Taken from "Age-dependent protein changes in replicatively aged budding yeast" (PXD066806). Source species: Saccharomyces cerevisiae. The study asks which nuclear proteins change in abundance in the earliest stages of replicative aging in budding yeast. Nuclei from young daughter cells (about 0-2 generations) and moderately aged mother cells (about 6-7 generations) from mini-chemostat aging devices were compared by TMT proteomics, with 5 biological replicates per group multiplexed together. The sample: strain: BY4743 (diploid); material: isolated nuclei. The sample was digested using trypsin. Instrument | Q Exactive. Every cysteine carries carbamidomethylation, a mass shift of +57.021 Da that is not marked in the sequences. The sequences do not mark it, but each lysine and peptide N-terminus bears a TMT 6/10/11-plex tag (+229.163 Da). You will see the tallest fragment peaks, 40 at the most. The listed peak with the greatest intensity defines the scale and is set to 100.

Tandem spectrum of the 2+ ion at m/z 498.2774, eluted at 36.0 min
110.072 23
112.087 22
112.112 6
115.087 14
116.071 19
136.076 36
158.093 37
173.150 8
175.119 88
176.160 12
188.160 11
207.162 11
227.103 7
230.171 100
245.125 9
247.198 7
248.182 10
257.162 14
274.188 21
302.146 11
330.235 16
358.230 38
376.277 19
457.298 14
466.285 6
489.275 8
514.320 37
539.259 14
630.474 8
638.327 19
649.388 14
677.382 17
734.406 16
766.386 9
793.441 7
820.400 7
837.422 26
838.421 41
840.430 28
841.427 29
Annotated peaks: 175.119 = y1 +R; 539.259 = y5; 638.327 = y6 +V; 358.230 = b1 +Q; 457.298 = b2 +V; 514.320 = b3 +G; 677.382 = b4 +Y; 734.406 = b5 +G; 158.093 = y1-17; 245.125 = y2-17; 302.146 = y3-17; 330.235 = a1; 649.388 = a4; 489.275 = precursor-18^2+; 112.087 = immonium R-17; 136.076 = immonium Y; 230.171 = intact tag
Sequence: QVGYGSR
Match confidence: secure, 99%
Mods: only the fixed ones
Mass error: +0.4 ppm
From protein: Large ribosomal subunit protein uL3m (MRPL9, P31334)
Protein's organism: Saccharomyces cerevisiae
Peptide ends: one end was not made by the enzyme
Residues whose order the peaks leave open: none